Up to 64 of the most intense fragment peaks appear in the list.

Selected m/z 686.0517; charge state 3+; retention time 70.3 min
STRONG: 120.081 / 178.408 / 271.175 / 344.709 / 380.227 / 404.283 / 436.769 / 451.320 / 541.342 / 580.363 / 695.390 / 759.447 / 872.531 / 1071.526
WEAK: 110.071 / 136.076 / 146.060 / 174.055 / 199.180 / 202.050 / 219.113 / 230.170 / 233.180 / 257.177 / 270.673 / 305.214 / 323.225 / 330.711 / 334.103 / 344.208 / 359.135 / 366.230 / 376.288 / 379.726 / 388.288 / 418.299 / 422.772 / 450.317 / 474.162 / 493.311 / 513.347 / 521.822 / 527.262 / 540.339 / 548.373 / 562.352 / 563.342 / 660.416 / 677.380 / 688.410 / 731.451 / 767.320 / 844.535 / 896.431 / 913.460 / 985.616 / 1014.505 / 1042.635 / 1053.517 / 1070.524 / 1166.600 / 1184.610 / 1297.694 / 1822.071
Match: (+304.21)-VHFALLGTW(+31.99)DEK(+304.21) [90%]
Modifications: a TMTpro tag on the N-terminus, dioxidation on W9 and a TMTpro tag on K12; Theoretical neutral mass: 2055.1286 Da; Mass error: +2.3 ppm; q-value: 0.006; Neutral mass: 2055.133 Da
Ions assigned: 110.071 (imm(H)); 120.081 (imm(F)); 219.113 (int(FA)); 271.175 (b2++); 305.214 (cleaved tag); 334.103 (int(W(+31.99)D)); 344.709 (b3++); 376.288 (a1); 380.227 (b4++); 404.283 (b1); 436.769 (b5++); 451.320 (y1); 493.311 (b6++); 513.347 (a2); 521.822 (b7++); 527.262 (y6-H2O++); 541.342 (b2); 562.352 (y2-H2O); 563.342 (y2-NH3); 580.363 (y2); 660.416 (a3); 677.380 (y3-H2O); 688.410 (b3); 695.390 (y3); 731.451 (a4); 759.447 (b4); 844.535 (a5); 872.531 (b5); 896.431 (y4-NH3); 913.460 (y4); 985.616 (b6); 1014.505 (y5); 1042.635 (b7); 1053.517 (y6-H2O); 1071.526 (y6); 1166.600 (y7-H2O); 1184.610 (y7); 1297.694 (y8)

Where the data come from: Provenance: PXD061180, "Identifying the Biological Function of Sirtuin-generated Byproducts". Sample source (organism): Homo sapiens. Sample details: strain: HCT116; material: cell lysate; extract: soluble fraction after 48-58 °C heat gradient; multiplexed treatments: water control, O-acetyl-ADP-ribose, ADP-ribose, nicotinamide, NAD, AMP (1 mM each). The proteins were cleaved with trypsin. MS/MS on Orbitrap Fusion Lumos, fragmentation by HCD.